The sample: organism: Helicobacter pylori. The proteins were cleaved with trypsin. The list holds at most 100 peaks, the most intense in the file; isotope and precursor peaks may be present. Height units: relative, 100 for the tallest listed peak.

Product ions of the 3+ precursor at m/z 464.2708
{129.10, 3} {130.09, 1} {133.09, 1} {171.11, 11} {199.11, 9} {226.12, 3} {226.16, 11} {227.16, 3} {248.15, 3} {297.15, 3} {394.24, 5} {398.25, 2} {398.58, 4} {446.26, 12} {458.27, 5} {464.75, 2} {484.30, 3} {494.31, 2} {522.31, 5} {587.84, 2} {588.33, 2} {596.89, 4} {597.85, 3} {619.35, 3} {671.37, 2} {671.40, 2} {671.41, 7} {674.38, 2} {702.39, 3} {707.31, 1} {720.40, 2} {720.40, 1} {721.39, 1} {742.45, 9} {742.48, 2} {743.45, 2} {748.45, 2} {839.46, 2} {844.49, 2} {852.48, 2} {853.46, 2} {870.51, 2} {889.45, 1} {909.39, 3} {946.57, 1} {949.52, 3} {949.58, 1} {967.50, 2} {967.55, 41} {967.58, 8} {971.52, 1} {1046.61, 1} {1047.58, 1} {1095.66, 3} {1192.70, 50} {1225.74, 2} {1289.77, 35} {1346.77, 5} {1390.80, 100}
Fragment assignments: [(446.26, "y4+"), (671.41, "y6+ +PK"), (742.45, "y7+ +A"), (870.51, "y8+ +Q"), (967.55, "y9+ +P"), (1095.66, "y10+ +K"), (1192.70, "y11+ +P"), (1289.77, "y12+ +P"), (199.11, "b2+ +TP"), (720.40, "b7+"), (129.10, "y1-H2O+"), (130.09, "y1-NH3+"), (852.48, "y8-H2O+"), (853.46, "y8-NH3+"), (587.84, "y11-H2O++"), (702.39, "b7-H2O+"), (171.11, "a2+"), (458.27, "precursor-H2O+++"), (1390.80, "precursor+"), (226.16, "int(PK)"), (522.31, "int(PKPQA)"), (227.16, "int(PK) 13C"), (743.45, "y7+ 13C")]
Sequence: TPPKPQAPKPTTK, 0.99
Modifications: none
Explained intensity: 79%
Taxon: Helicobacter pylori
Neutral mass: 1389.791 Da
Order not fixed by the main ion series: P8-K9, P10-K13